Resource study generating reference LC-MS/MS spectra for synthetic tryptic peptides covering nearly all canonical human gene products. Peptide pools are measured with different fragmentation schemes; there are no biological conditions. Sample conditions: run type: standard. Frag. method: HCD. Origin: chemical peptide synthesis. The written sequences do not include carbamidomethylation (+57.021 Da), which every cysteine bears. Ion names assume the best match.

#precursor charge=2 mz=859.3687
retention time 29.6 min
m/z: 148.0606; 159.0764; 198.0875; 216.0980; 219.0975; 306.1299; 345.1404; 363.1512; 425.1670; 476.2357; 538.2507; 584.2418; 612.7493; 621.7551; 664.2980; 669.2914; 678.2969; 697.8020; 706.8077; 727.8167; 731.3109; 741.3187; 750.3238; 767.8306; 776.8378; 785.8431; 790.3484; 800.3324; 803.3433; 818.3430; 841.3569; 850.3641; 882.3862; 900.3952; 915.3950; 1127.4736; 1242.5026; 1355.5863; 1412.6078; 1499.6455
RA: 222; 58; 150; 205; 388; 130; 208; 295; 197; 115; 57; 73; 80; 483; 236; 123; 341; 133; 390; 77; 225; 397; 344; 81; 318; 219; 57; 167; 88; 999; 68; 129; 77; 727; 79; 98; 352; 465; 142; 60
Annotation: 148.0606 is y(1), 219.0975 is y(2), 306.1299 is y(3), 363.1512 is y(4), 476.2357 is y(5), 803.3433 is y(8), 900.3952 is y(9), 216.0980 is b(2), 584.2418 is b(6), 731.3109 is b(7), 818.3430 is b(8), 915.3950 is b(9), 1127.4736 is b(11), 1242.5026 is b(12), 621.7551 is b(12)++, 1355.5863 is b(13), 678.2969 is b(13)++, 1412.6078 is b(14), 706.8077 is b(14)++, 1499.6455 is b(15), 750.3238 is b(15)++, 785.8431 is b(16)++, 345.1404 is y(4)-H2O, 882.3862 is y(9)-H2O, 198.0875 is b(2)-H2O, 800.3324 is b(8)-H2O, 612.7493 is b(12)-H2O++, 669.2914 is b(13)-H2O++, 697.8020 is b(14)-H2O++, 741.3187 is b(15)-H2O++, 776.8378 is b(16)-H2O++, 790.3484 is a(8), 850.3641 is parent-H2O++, 159.0764 is internal SA, 425.1670 is internal PPDD, 538.2507 is internal PPDDI
Sequences that fit:
1) SQGSSHFSPPDDIGSAE 99%
Monoisotopic mass: 1716.7227 Da; Error: +0.1 ppm; Explained intensity: 95%